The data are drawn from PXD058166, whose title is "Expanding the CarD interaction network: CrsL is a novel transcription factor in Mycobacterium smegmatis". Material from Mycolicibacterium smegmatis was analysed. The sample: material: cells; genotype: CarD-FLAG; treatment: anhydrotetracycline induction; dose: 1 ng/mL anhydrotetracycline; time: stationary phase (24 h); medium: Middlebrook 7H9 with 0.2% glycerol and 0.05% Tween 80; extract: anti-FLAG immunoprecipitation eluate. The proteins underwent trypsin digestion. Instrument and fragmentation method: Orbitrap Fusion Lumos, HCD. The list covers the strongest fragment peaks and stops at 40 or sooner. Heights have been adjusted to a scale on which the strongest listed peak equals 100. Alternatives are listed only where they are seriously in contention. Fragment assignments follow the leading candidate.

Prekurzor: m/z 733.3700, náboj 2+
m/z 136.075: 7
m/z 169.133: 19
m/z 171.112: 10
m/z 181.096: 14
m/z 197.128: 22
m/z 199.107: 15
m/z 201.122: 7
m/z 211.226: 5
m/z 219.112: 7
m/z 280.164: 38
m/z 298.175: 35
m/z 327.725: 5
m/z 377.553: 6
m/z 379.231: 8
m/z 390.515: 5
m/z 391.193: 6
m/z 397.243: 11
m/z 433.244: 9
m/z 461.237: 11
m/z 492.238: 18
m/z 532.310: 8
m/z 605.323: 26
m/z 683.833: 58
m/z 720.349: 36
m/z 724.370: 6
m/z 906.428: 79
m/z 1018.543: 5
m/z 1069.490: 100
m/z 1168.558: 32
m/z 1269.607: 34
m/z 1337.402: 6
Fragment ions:
  391.193 y3
  492.238 y4
  605.323 y5
  720.349 y6
  906.428 y7
  1069.490 y8
  1168.558 y9
  1269.607 y10
  683.833 y11++
  197.128 b2
  298.175 b3
  397.243 b4
  280.164 b3-H2O
  379.231 b4-H2O
  169.133 a2
  171.112 int. PT-CO
  181.096 int. PT-H2O
  199.107 int. PT
  201.122 int. TV
  461.237 int. PTVY
  136.075 imm Y
Sequence: VPTVYWDLTSER, probability 99%
Modifications: none; Theoretical neutral mass: 1464.7249 Da; Precursor mass error: +0.4 ppm; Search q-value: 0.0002; Species: Mycolicibacterium smegmatis; Residues whose order the peaks leave open: S10-R12